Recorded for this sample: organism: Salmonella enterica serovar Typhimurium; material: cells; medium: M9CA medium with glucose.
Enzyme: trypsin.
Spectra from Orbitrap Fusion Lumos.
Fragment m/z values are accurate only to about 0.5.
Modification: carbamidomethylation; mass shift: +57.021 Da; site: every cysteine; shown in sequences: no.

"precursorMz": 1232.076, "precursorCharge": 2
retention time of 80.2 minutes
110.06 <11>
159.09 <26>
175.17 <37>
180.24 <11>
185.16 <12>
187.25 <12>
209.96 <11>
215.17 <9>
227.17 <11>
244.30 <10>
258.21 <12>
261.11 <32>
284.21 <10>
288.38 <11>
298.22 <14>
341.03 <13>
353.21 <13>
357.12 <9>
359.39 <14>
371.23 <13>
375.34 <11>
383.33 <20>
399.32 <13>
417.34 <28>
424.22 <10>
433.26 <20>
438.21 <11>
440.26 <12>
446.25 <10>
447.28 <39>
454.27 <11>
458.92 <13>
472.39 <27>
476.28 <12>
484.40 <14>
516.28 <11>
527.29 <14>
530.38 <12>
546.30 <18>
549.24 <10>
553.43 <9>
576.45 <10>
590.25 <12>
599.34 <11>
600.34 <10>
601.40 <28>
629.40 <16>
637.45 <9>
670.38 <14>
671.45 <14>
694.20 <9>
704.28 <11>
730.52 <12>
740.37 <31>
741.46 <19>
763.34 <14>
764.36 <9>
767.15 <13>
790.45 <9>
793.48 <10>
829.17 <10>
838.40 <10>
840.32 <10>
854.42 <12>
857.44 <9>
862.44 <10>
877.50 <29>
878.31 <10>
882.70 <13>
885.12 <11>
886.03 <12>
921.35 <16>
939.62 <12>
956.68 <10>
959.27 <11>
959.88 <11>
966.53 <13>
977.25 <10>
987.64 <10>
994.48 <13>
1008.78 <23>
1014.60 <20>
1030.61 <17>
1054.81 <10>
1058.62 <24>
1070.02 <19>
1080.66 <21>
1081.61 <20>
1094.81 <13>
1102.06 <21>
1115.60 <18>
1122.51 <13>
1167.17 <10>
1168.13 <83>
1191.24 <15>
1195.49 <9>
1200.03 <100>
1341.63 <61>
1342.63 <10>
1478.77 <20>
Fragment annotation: 175.17 -> y1; 359.39 -> y3; 472.39 -> y4; 601.40 -> y5; 730.52 -> y6; 877.50 -> y7; 1014.60 -> y8; 1115.60 -> y9; 1341.63 -> y11; 1478.77 -> y12; 740.37 -> y12^2+; 886.03 -> y14^2+; 1102.06 -> y17^2+; 261.11 -> b2; 447.28 -> b3; 546.30 -> b4; 1122.51 -> b8; 838.40 -> b6-H2O; 110.06 -> immonium H; 159.09 -> immonium W; 878.31 -> y7 isotope; 1342.63 -> y11 isotope
Plausible peptides:
* IM(ox)WVM(ox)YEHPETHFEELALR (99%)
Elemental formula: C112H163N27O32S2
Share of listed intensity explained: 30%
Cleavages seen: 14 of 18
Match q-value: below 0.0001
Order not shown by the fragments: I1-M2, Y6-E7, P9-E10, A17-L18